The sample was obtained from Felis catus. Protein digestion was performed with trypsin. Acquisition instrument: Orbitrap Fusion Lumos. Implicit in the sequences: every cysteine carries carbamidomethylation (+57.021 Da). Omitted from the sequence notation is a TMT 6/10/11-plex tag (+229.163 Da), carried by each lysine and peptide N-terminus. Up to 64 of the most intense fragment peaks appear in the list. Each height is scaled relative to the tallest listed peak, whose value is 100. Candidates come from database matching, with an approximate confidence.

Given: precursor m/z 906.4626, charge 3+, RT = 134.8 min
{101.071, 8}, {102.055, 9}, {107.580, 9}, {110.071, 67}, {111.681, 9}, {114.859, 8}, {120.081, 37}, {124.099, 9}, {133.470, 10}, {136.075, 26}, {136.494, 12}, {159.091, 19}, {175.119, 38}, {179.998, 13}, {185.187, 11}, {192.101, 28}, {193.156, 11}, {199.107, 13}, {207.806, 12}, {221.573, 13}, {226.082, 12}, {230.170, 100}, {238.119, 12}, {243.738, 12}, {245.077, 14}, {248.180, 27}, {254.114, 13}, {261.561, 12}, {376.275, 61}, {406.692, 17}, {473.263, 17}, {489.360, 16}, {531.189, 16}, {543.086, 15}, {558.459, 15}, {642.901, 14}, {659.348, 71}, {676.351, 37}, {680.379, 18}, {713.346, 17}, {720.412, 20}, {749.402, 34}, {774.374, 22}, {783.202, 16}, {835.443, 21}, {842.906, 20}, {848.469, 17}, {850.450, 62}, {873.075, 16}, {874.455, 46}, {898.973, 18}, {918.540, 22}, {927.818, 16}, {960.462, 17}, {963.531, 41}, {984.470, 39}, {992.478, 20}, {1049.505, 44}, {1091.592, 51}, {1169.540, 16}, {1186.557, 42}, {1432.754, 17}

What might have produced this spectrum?
LSFGDTLQVQNVHGAFN(+0.98)ALGGADR
Conf.: 0.99

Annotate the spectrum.
mz,ion
230.170,tag ion
659.348,y7
110.071,immonium H
850.450,b6
1091.592,b8
1049.505,y11
1186.557,y12
963.531,b7
175.119,y1
120.081,immonium F
749.402,b5
774.374,y8
992.478,y10
898.973,b15++
1432.754,b11
1169.540,y12-NH3
238.119,y5++
101.071,immonium Q

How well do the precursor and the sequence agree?
The expected m/z is 906.4663, making the error -4.1 ppm.

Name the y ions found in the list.
y1, y5, y7, y8, y10, y11 and y12.

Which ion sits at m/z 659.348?
At m/z 659.348 the ion is y7, which denotes the last 7 residues (ALGGADR), charge 1+.

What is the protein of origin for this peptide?
Endoplasmic reticulum-Golgi intermediate compartment protein (ERGIC1, A0ABI7YZG3), residues 191 to 214.